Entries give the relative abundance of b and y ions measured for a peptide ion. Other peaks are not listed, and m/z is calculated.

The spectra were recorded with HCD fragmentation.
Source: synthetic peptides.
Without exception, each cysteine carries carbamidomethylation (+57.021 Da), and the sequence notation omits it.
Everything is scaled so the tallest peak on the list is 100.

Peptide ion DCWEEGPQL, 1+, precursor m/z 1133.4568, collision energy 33
1) m=132.10;h=1 [y1]
2) m=260.16;h=16 [y2]
3) m=276.06;h=73 [b2]
4) m=357.21;h=100 [y3]
5) m=414.23;h=36 [y4]
6) m=462.14;h=21 [b3]
7) m=543.28;h=8 [y5]
8) m=591.19;h=16 [b4]
9) m=672.32;h=2 [y6]
10) m=720.23;h=4 [b5]
11) m=777.25;h=4 [b6]

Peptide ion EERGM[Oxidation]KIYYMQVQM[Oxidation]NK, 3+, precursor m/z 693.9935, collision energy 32
1) m=147.11;h=31 [y1]
2) m=261.16;h=35 [y2]
3) m=374.18;h=12 [b6++]
4) m=408.19;h=51 [y3]
5) m=415.19;h=16 [b3]
6) m=430.72;h=82 [b7++]
7) m=512.25;h=50 [b8++]
8) m=529.24;h=16 [y8++]
9) m=536.25;h=62 [y4]
10) m=593.78;h=17 [b9++]
11) m=619.25;h=34 [b5]
12) m=635.32;h=83 [y5]
13) m=659.30;h=14 [b10++]
14) m=667.32;h=40 [y10++]
15) m=723.33;h=16 [b11++]
16) m=747.35;h=92 [b6]
17) m=763.38;h=79 [y6]
18) m=772.87;h=13 [b12++]
19) m=804.88;h=5 [y12++]
20) m=836.89;h=10 [b13++]
21) m=860.43;h=37 [b7]
22) m=894.42;h=100 [y7]
23) m=910.41;h=13 [b14++]
24) m=1023.49;h=16 [b8]
25) m=1057.48;h=65 [y8]
26) m=1186.56;h=8 [b9]
27) m=1220.54;h=52 [y9]

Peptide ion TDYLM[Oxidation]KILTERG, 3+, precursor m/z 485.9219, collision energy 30
1) m=217.08;h=38 [b2]
2) m=232.14;h=7 [y2]
3) m=361.18;h=13 [y3]
4) m=380.15;h=10 [b3]
5) m=408.75;h=6 [y7++]
6) m=462.23;h=78 [y4]
7) m=482.27;h=41 [y8++]
8) m=538.81;h=33 [y9++]
9) m=575.31;h=100 [y5]
10) m=620.34;h=60 [y10++]
11) m=640.26;h=4 [b5]
12) m=677.86;h=29 [y11++]
13) m=688.40;h=43 [y6]
14) m=768.36;h=3 [b6]
15) m=816.49;h=32 [y7]
16) m=881.44;h=6 [b7]
17) m=963.53;h=8 [y8]

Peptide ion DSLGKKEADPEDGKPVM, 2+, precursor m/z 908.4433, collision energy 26
1) m=249.13;h=2 [y2]
2) m=316.15;h=1 [b3]
3) m=346.18;h=66 [y3]
4) m=373.17;h=4 [b4]
5) m=474.27;h=4 [y4]
6) m=501.27;h=5 [b5]
7) m=531.30;h=32 [y5]
8) m=585.79;h=3 [b11++]
9) m=629.36;h=9 [b6]
10) m=643.30;h=9 [b12++]
11) m=646.32;h=5 [y6]
12) m=671.81;h=4 [b13++]
13) m=722.36;h=3 [y13++]
14) m=735.86;h=75 [b14++]
15) m=750.87;h=6 [y14++]
16) m=758.40;h=9 [b7]
17) m=775.37;h=2 [y7]
18) m=784.38;h=12 [b15++]
19) m=807.41;h=6 [y15++]
20) m=829.44;h=13 [b8]
21) m=833.92;h=66 [b16++]
22) m=850.93;h=30 [y16++]
23) m=872.42;h=76 [y8]
24) m=944.47;h=100 [b9]
25) m=987.45;h=4 [y9]
26) m=1058.48;h=6 [y10]
27) m=1170.56;h=6 [b11]
28) m=1187.52;h=6 [y11]
29) m=1285.59;h=18 [b12]
30) m=1315.62;h=6 [y12]
31) m=1342.61;h=3 [b13]
32) m=1470.71;h=16 [b14]

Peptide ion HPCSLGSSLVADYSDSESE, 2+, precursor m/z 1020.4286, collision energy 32
1) m=148.06;h=24 [y1]
2) m=235.09;h=58 [y2]
3) m=235.12;h=26 [b2]
4) m=519.76;h=21 [b10++]
5) m=739.32;h=14 [b7]
6) m=826.35;h=16 [b8]
7) m=939.44;h=77 [b9]
8) m=1038.50;h=100 [b10]
9) m=1109.54;h=49 [b11]
10) m=1224.57;h=72 [b12]
11) m=1387.63;h=27 [b13]
12) m=1474.66;h=16 [b14]

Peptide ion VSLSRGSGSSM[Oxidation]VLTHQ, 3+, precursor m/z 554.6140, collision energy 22
1) m=147.08;h=7 [y1]
2) m=187.11;h=28 [b2]
3) m=249.64;h=1 [y4++]
4) m=284.14;h=8 [y2]
5) m=299.17;h=3 [y5++]
6) m=344.19;h=1 [b7++]
7) m=372.69;h=13 [y6++]
8) m=385.18;h=22 [y3]
9) m=416.21;h=15 [y7++]
10) m=459.74;h=7 [b10++]
11) m=488.23;h=2 [y9++]
12) m=498.27;h=39 [y4]
13) m=560.26;h=2 [y11++]
14) m=582.79;h=24 [b12++]
15) m=597.34;h=34 [y5]
16) m=638.31;h=3 [y12++]
17) m=639.33;h=8 [b13++]
18) m=681.83;h=33 [y13++]
19) m=687.38;h=3 [b7]
20) m=689.85;h=2 [b14++]
21) m=738.37;h=100 [y14++]
22) m=744.37;h=14 [y6]
23) m=758.38;h=9 [b15++]
24) m=781.88;h=94 [y15++]
25) m=831.43;h=12 [b9]
26) m=918.46;h=9 [b10]
27) m=975.46;h=2 [y9]
28) m=1065.50;h=5 [b11]

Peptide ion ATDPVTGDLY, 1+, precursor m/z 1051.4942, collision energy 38
1) m=173.09;h=28 [b2]
2) m=182.08;h=21 [y1]
3) m=288.12;h=91 [b3]
4) m=295.17;h=38 [y2]
5) m=385.17;h=100 [b4]
6) m=484.24;h=31 [b5]
7) m=568.26;h=7 [y5]
8) m=642.31;h=6 [b7]
9) m=757.34;h=5 [b8]
10) m=764.38;h=7 [y7]

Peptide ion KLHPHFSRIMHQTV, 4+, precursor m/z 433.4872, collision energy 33
1) m=110.07;h=100 [imm H]
2) m=118.09;h=65 [y1]
3) m=127.09;h=1 [b3+++]
4) m=190.13;h=2 [b3++]
5) m=219.13;h=19 [y2]
6) m=242.19;h=19 [b2]
7) m=307.18;h=1 [b5++]
8) m=347.19;h=13 [y3]
9) m=379.25;h=14 [b3]
10) m=416.57;h=2 [b10+++]
11) m=424.23;h=2 [b7++]
12) m=462.25;h=13 [b11+++]
13) m=484.25;h=2 [y4]
14) m=486.26;h=7 [y8++]
15) m=497.25;h=3 [y12+++]
16) m=502.28;h=3 [b8++]
17) m=504.94;h=3 [b12+++]
18) m=559.79;h=3 [y9++]
19) m=613.36;h=4 [b5]
20) m=624.35;h=11 [b10++]
21) m=628.32;h=4 [y10++]
22) m=676.85;h=4 [y11++]
23) m=692.87;h=11 [b11++]